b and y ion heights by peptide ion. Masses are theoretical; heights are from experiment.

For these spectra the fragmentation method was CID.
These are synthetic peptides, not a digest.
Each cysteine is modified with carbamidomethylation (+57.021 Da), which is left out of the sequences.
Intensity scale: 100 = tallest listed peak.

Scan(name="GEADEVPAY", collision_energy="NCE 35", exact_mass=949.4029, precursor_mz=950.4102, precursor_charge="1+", mz_array=[769.3363,764.3461,698.2991,601.2464,502.1780,449.2395,373.1354,350.1711], intensity_array=[42,2,5,100,2,5,5,25], assignment=["b(8)","y(7)","b(7)","b(6)","b(5)","y(4)","b(4)","y(3)"])

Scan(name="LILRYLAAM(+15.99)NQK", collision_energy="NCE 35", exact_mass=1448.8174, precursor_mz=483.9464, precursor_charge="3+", mz_array=[843.5451,772.5080,678.3239,668.8739,659.4239,652.3632,612.3319,607.2868,555.7899,536.2497,531.3124,477.7393,457.7947,422.2762,389.2143,386.7576,339.6656,330.2156,304.1471,227.1754], intensity_array=[3,4,24,9,6,2,100,18,6,6,1,3,3,12,2,19,10,2,4,17], assignment=["b(7)","b(6)","y(6)","y(11)²⁺","b(5)","b(11)²⁺","y(10)²⁺","y(5)","y(9)²⁺","y(4)","b(9)²⁺","y(8)²⁺","b(8)²⁺","b(7)²⁺","y(3)","b(6)²⁺","y(6)²⁺","b(5)²⁺","y(5)²⁺","b(2)"])

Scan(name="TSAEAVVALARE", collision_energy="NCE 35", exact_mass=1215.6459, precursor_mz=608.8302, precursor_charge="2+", mz_array=[1069.6000,1028.5735,957.5364,913.4989,842.4618,828.4938,757.4567,729.3777,658.3406,559.3198,558.3064,535.3036,514.7904,488.2827,479.2718,460.2038,389.1667,375.1987,304.1616], intensity_array=[9,4,2,9,9,6,9,9,33,35,2,100,9,12,3,5,3,13,7], assignment=["b(11)","y(10)","y(9)","b(10)","b(9)","y(8)","y(7)","b(8)","b(7)","y(5)","y(11)²⁺","b(11)²⁺","y(10)²⁺","y(4)","y(9)²⁺","b(5)","b(4)","y(3)","y(2)"])

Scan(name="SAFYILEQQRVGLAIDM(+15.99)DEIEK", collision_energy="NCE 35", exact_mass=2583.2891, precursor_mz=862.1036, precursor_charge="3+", mz_array=[1576.8481,1505.8110,1392.7271,1348.6665,1335.7056,1249.5980,1249.1357,1236.6372,1219.5990,1213.6172,1192.5765,1155.0778,1140.0830,1098.5358,1080.5360,1079.4926,1058.5514,1034.0144,1008.4554,1002.0093,976.5009,952.4775,945.4673,902.9832,895.3713,880.9460,845.4698,824.4189,816.9167,788.9277,780.3444,753.4092,752.8875,696.8671,695.3763,674.8369,668.3564,633.3090,625.3027,618.8222,596.7919,582.2922,518.2820,504.7314,469.2082,390.6758,389.2395,306.1448,276.1554], intensity_array=[9,9,3,15,15,38,6,18,26,12,24,32,21,21,24,47,32,9,53,29,15,21,32,9,74,18,71,53,79,100,29,79,35,18,12,21,21,15,21,41,21,12,6,15,12,9,6,3,3], assignment=["b(14)","b(13)","b(12)","y(12)","b(11)","y(11)","y(21)²⁺","b(10)","b(21)²⁺","y(20)²⁺","y(10)","b(20)²⁺","y(19)²⁺","b(19)²⁺","b(9)","y(9)","y(18)²⁺","b(18)²⁺","y(8)","y(17)²⁺","b(17)²⁺","b(8)","y(16)²⁺","b(16)²⁺","y(7)","y(15)²⁺","b(15)²⁺","b(7)","y(14)²⁺","b(14)²⁺","y(6)","b(13)²⁺","y(13)²⁺","b(12)²⁺","b(6)","y(12)²⁺","b(11)²⁺","y(5)","y(11)²⁺","b(10)²⁺","y(10)²⁺","b(5)","y(4)","y(8)²⁺","b(4)","y(6)²⁺","y(3)","b(3)","y(2)"])

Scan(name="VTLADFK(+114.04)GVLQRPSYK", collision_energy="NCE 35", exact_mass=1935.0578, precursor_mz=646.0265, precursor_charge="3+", mz_array=[1047.5946,1045.5676,919.0020,895.4834,891.5047,889.4778,868.4781,813.9517,811.9361,778.4206,776.4175,770.4357,721.9094,718.9041,579.8295,524.3009,523.2875,500.2715,495.7902,494.2609,446.2560,389.7140,385.2445,314.2074,310.1761,201.1234], intensity_array=[2,1,21,4,3,3,100,3,66,3,42,1,2,19,93,10,2,4,3,3,5,2,3,1,2,6], assignment=["y(9)","b(9)","y(15)²⁺","b(15)²⁺","y(7)","b(7)","y(14)²⁺","b(14)²⁺","y(13)²⁺","y(6)","y(12)²⁺","b(13)²⁺","b(12)²⁺","y(11)²⁺","b(10)²⁺","y(9)²⁺","b(9)²⁺","b(5)","y(8)²⁺","y(4)","y(7)²⁺","y(6)²⁺","b(4)","b(3)","y(2)","b(2)"])

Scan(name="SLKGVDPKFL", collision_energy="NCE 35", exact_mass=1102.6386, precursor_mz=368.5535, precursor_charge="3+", mz_array=[619.3450,600.3351,508.8106,504.3181,486.7793,485.3082,452.2686,413.2451,407.2653,359.7103,349.1976,310.1761,300.6712,279.1703,252.6627,243.1577,201.1234,132.1019], intensity_array=[6,17,12,88,17,19,100,2,5,6,19,22,86,3,52,3,19,3], assignment=["y(5)","b(6)","y(9)²⁺","y(4)","b(9)²⁺","b(5)","y(8)²⁺","b(8)²⁺","y(3)","y(6)²⁺","b(7)²⁺","y(5)²⁺","b(6)²⁺","y(2)","y(4)²⁺","b(5)²⁺","b(2)","y(1)"])

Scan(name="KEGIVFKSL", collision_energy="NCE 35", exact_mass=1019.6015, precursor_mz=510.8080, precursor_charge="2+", mz_array=[892.5139,889.5142,802.4822,763.4713,706.4498,674.3872,593.3657,527.3188,494.2973,446.7606,445.2607,428.2504,401.7447,353.7285,347.2289,315.1663,258.1448,219.1339], intensity_array=[43,3,100,33,3,42,23,23,30,1,56,15,3,1,15,1,12,37], assignment=["y(8)","b(8)","b(7)","y(7)","y(6)","b(6)","y(5)","b(5)","y(4)","y(8)²⁺","b(8)²⁺","b(4)","b(7)²⁺","y(6)²⁺","y(3)","b(3)","b(2)","y(2)"])

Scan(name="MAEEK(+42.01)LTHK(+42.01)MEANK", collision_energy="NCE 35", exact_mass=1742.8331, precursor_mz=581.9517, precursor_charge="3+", mz_array=[806.9036,799.3711,771.3851,762.3815,744.3597,742.3496,706.8638,642.3425,631.2756,592.2759,557.2897,500.7477,491.7368,461.1701,450.2238,332.1275,203.0849], intensity_array=[78,2,100,19,4,2,26,16,2,2,9,7,2,4,7,4,6], assignment=["y(13)²⁺","b(13)²⁺","y(12)²⁺","y(6)","b(6)","b(12)²⁺","y(11)²⁺","y(10)²⁺","b(5)","y(5)","y(9)²⁺","y(8)²⁺","b(8)²⁺","b(4)","y(7)²⁺","b(3)","b(2)"])

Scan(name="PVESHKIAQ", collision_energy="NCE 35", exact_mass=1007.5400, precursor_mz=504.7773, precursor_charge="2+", mz_array=[911.4945,862.4781,812.4261,791.4410,683.3835,678.3569,596.3515,550.2620,459.2926,456.2509,431.7427,413.2031,406.7167,396.2242,342.1954,339.6821,331.1976,326.1711,218.1135,197.1284,147.0764], intensity_array=[4,65,100,35,44,5,31,20,46,28,38,21,12,9,5,6,27,19,16,41,10], assignment=["y(8)","b(8)","y(7)","b(7)","y(6)","b(6)","y(5)","b(5)","y(4)","y(8)²⁺","b(8)²⁺","b(4)","y(7)²⁺","b(7)²⁺","y(6)²⁺","b(6)²⁺","y(3)","b(3)","y(2)","b(2)","y(1)"])

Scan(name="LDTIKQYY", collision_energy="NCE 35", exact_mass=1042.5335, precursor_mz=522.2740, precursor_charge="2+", mz_array=[930.4567,862.4669,815.4298,714.3821,699.4036,601.2980,473.2031,465.7320,443.2500,431.7371,408.2185,345.1445,330.1660,301.1526,229.1183,182.0812], intensity_array=[2,24,16,5,6,11,3,100,6,18,4,7,4,1,7,11], assignment=["y(7)","b(7)","y(6)","y(5)","b(6)","y(4)","y(3)","y(7)²⁺","b(4)","b(7)²⁺","y(6)²⁺","y(2)","b(3)","y(4)²⁺","b(2)","y(1)"])

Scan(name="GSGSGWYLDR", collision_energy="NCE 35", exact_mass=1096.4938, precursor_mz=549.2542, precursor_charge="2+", mz_array=[953.4476,923.3893,896.4261,809.3940,808.3624,752.3726,695.2784,566.2933,532.2150,520.7434,477.2274,448.7167,405.2007,403.2299,376.6899,346.1357,290.1459,289.1143,175.1190], intensity_array=[16,8,14,60,9,42,7,100,23,7,42,5,2,36,1,7,23,10,7], assignment=["y(8)","b(9)","y(7)","y(6)","b(8)","y(5)","b(7)","y(4)","b(6)","y(9)²⁺","y(8)²⁺","y(7)²⁺","y(6)²⁺","y(3)","y(5)²⁺","b(5)","y(2)","b(4)","y(1)"])

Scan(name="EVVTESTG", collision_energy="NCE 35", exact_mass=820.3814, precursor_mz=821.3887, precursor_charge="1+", mz_array=[746.3567,692.3461,645.3090,593.2777,558.2770,494.2093,429.2344,393.1616,328.1867,264.1190], intensity_array=[100,15,98,52,100,70,18,27,5,5], assignment=["b(7)","y(7)","b(6)","y(6)","b(5)","y(5)","b(4)","y(4)","b(3)","y(3)"])

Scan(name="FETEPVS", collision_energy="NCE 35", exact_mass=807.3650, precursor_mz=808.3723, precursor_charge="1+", mz_array=[703.3297,661.3039,604.2613,532.2613,507.2086,431.2137,378.1660,302.1711,277.1183], intensity_array=[100,1,5,14,48,8,6,88,12], assignment=["b(6)","y(6)","b(5)","y(5)","b(4)","y(4)","b(3)","y(3)","b(2)"])

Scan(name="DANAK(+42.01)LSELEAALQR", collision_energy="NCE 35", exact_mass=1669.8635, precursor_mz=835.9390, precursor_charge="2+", mz_array=[1496.7592,1370.7638,1368.7006,1299.7267,1255.6165,1184.5793,1129.6212,1113.5422,1016.5371,984.4996,929.5051,871.4156,800.4625,778.4255,742.3730,687.3784,685.8856,655.3409,650.3670,628.3119,592.7933,558.3358,542.2569,487.2987,416.2616,372.1514,303.1775,301.1143], intensity_array=[7,5,39,22,75,46,66,36,100,25,26,12,42,4,15,44,5,41,3,1,1,59,24,65,69,8,27,3], assignment=["b(14)","y(12)","b(13)","y(11)","b(12)","b(11)","y(10)","b(10)","y(9)","b(9)","y(8)","b(8)","y(7)","y(14)²⁺","b(7)","y(6)","y(12)²⁺","b(6)","y(11)²⁺","b(12)²⁺","b(11)²⁺","y(5)","b(5)","y(4)","y(3)","b(4)","y(2)","b(3)"])